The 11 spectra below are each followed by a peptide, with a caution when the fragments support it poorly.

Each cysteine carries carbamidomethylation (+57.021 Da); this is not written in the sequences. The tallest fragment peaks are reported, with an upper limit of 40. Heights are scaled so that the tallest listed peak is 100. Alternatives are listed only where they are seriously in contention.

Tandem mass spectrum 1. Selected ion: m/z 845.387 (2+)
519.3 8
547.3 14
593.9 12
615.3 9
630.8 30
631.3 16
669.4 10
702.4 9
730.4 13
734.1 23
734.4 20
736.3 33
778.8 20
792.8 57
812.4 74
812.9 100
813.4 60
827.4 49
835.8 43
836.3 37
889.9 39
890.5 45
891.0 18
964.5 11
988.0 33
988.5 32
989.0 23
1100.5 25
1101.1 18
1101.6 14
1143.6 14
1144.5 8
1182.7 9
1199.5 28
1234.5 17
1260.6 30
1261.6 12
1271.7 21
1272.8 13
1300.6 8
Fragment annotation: nothing assigned
Interpretation: not identified
Precursor neutral mass: 1688.759 Da

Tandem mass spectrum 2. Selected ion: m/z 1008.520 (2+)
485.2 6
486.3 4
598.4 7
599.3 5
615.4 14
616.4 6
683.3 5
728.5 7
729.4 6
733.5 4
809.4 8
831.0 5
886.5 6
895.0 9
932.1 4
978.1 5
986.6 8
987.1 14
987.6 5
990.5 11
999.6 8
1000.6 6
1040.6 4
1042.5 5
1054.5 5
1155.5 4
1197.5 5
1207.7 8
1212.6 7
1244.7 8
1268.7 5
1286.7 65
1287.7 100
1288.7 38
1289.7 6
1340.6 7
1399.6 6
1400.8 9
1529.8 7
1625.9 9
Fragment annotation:
- y11, 1286.7
- y13, 1529.8
- b5, 615.4
- b12, 1399.6
- y11-H2O, 1268.7
- b5-NH3, 598.4
- precursor-H2O 2+, 999.6
- b5 M+1, 616.4
Interpretation: ELFPQDAAELERRWAGK
Estimated confidence: 0.65
Other candidates: none of these, probability 0.35
Precursor neutral mass: 2015.025 Da

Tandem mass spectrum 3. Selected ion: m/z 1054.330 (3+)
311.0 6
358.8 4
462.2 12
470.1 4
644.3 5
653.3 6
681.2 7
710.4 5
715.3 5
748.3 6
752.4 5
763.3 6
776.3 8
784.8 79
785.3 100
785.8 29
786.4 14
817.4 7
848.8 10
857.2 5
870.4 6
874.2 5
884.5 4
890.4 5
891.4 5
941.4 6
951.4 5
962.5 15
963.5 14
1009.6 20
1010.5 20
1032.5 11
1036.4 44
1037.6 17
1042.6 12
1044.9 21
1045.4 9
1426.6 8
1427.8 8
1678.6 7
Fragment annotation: nothing assigned
Interpretation: no reliable match
Precursor neutral mass: 3159.968 Da

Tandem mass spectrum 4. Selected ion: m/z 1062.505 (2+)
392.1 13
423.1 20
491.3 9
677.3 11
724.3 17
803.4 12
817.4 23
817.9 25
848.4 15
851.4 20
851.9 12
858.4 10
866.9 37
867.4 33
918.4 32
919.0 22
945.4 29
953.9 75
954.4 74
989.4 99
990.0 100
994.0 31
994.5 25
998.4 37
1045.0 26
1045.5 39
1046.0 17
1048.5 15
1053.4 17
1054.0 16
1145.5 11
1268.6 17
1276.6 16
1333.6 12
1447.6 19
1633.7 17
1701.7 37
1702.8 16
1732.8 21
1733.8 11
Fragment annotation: nothing assigned
Interpretation: no reliable match
Precursor neutral mass: 2122.995 Da

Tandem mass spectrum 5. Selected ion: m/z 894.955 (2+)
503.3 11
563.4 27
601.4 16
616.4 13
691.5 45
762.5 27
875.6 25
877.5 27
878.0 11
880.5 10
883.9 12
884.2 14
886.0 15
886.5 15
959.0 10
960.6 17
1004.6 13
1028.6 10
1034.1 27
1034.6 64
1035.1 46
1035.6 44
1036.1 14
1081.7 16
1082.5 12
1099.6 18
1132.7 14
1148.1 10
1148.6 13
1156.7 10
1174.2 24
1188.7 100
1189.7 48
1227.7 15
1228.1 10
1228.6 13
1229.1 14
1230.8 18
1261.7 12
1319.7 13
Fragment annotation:
- y4, 503.3
- y5, 616.4
- y9, 1034.6
- y11, 1188.7
- y12, 1319.7
- b6, 601.4
- precursor-H2O 2+, 886.0
- y11 M+1, 1189.7
Interpretation: GLALDMPGFEAALAEQR
Estimated confidence: 0.45
Other candidates: none of these, probability 0.55
Precursor neutral mass: 1787.895 Da

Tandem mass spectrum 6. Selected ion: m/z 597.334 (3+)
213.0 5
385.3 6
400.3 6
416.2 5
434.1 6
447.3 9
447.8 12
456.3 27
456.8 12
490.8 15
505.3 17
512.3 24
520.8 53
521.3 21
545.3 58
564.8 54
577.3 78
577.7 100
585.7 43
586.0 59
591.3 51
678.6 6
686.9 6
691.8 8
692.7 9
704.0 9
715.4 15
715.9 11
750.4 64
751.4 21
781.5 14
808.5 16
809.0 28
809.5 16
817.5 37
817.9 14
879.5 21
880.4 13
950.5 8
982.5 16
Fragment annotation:
- y3, 385.3
- y7 2+, 456.3
- y8 2+, 520.8
- b6, 750.4
- b7, 879.5
- b8 2+, 490.8
- b13 2+, 808.5
- y7-H2O 2+, 447.3
- precursor-H2O 3+, 591.3
- b6 M+1, 751.4
- b7 M+1, 880.4
Interpretation: ALMRYDETLRRPLR
Estimated confidence: 0.90
Intensity explained: 30%; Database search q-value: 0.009; Source protein: Small ribosomal subunit protein uS9 (rpsI, A0A1E7YYG4); Precursor neutral mass: 1788.980 Da; Residues whose order the peaks leave open: A1-D6, L9-R11, P12-L13

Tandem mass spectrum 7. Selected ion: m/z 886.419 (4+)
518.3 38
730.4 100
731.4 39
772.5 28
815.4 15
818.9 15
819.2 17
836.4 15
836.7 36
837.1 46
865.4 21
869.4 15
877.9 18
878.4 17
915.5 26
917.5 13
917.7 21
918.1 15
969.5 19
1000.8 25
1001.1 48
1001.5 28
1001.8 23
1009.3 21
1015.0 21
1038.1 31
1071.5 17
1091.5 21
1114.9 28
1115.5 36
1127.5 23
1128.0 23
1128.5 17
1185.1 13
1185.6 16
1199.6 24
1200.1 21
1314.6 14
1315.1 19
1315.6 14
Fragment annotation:
- y5, 518.3
- y7, 730.4
- y9, 915.5
- y16 2+, 815.4
- y25 3+, 917.7
- y27 3+, 1001.1
- y30 3+, 1091.5
- b20 2+, 1128.0
- b24 2+, 1315.1
- b28 3+, 1009.3
- y7 M+1, 731.4
Interpretation: SLAAAEHLAEQGYQHCFNILGGMEGKPDASGQR
Estimated confidence: 0.90
Intensity explained: 37%; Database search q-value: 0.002; Source protein: Sulfurtransferase (BAE27_04055, A0A1E7YTZ9); Precursor neutral mass: 3541.647 Da; Residues whose order the peaks leave open: S1-A3, A4-E6, H7-L8, A9-F17, N18-L20, G21-E24, G25-K26, P27-D28, A29-R33

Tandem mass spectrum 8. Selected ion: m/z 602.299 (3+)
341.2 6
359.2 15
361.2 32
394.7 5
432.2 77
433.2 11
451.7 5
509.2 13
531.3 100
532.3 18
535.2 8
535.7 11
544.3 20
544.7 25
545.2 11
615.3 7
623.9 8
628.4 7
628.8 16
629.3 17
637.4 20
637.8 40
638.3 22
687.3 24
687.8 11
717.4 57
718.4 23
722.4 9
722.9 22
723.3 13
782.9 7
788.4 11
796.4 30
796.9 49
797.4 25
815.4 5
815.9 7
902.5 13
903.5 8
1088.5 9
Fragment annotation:
- y2, 361.2
- y3, 432.2
- y4, 531.3
- y5, 717.4
- y5 2+, 359.2
- y6, 788.4
- y6 2+, 394.7
- y7, 902.5
- b3, 341.2
- b10 2+, 509.2
- b11 2+, 544.7
- b12 2+, 637.8
- b13 2+, 687.3
- b14 2+, 722.4
- b15 2+, 815.9
- y13-H2O 2+, 723.3
- b11-H2O 2+, 535.2
- b12-H2O 2+, 628.4
- y3 M+1, 433.2
- y4 M+1, 532.3
- y5 M+1, 718.4
- y7 M+1, 903.5
Interpretation: KIVSDGNGMNAWVAWR isolated at M+1
Estimated confidence: 0.90
Intensity explained: 64%; Precursor neutral mass: 1803.875 Da (M+1 peak); Residues whose order the peaks leave open: K1-V3, S4-M9

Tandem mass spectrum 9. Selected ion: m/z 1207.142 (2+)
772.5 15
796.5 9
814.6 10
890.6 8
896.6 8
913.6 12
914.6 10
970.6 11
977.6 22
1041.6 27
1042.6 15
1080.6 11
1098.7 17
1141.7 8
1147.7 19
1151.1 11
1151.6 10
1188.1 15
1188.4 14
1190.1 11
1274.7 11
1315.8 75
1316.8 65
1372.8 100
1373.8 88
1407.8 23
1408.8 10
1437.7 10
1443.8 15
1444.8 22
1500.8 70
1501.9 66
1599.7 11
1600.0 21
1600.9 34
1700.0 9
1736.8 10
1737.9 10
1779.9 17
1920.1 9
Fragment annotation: nothing assigned
Interpretation: none found
Precursor neutral mass: 2412.269 Da

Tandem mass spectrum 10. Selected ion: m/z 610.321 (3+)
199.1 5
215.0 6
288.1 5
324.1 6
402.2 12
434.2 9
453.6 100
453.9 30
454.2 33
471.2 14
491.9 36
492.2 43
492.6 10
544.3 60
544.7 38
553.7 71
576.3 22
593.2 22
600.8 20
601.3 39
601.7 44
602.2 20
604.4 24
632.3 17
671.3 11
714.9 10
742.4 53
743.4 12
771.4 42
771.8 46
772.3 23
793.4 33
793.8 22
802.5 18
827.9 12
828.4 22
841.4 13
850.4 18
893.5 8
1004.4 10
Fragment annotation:
- y2, 288.1
- y3, 402.2
- y5, 632.3
- y7, 802.5
- y9 2+, 544.3
- y10 2+, 601.7
- y11 3+, 453.6
- y12 3+, 492.2
- b4, 471.2
- b6, 742.4
- b13 2+, 771.8
- b14 2+, 828.4
- a2, 199.1
- precursor-H2O 3+, 604.4
- b6 M+1, 743.4
Interpretation: ILEDRDREGLTENIR
Estimated confidence: 0.95
Intensity explained: 46%; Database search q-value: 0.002; Source protein: Uncharacterized protein (BAE27_01580, A0A1E7YQL0); Precursor neutral mass: 1827.941 Da; Residues whose order the peaks leave open: I1-E3, R7-E8, G9-L10, T11-E12

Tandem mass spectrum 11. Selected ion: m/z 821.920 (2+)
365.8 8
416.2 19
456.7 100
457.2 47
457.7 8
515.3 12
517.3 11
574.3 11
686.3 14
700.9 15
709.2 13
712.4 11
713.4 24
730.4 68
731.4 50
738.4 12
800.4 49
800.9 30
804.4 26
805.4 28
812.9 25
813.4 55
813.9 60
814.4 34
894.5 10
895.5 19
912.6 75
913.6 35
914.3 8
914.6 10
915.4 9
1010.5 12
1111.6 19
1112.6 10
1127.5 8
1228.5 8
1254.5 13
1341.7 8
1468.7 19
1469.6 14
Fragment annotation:
- y8, 912.6
- y8 2+, 456.7
- b5, 515.3
- b14, 1468.7
- y8-H2O, 894.5
- y8-NH3, 895.5
- y9-NH3, 1010.5
- y10-NH3, 1111.6
- b7-H2O, 713.4
- precursor-H2O 2+, 813.4
- precursor-NH3 2+, 813.9
- y8 M+1, 913.6
- y10-NH3 M+1, 1112.6
- b14 M+1, 1469.6
Interpretation: AGCLLTDAPNRVAER
Estimated confidence: 0.60
Other candidates: none of these, probability 0.40
Precursor neutral mass: 1641.825 Da

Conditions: The sample was sourced from Acidithiobacillus caldus. Part of a biomining project studying planktonic and mineral-attached (biofilm) cells of acidophilic bacteria during chalcopyrite bioleaching, alone or in combinations and inoculation orders. This dataset holds proteomes of planktonic Acidithiobacillus caldus cells. Protease: trypsin. Tandem mass spectra were obtained on LTQ Orbitrap Elite. MS2 resolution: low (0.5 m/z tolerance).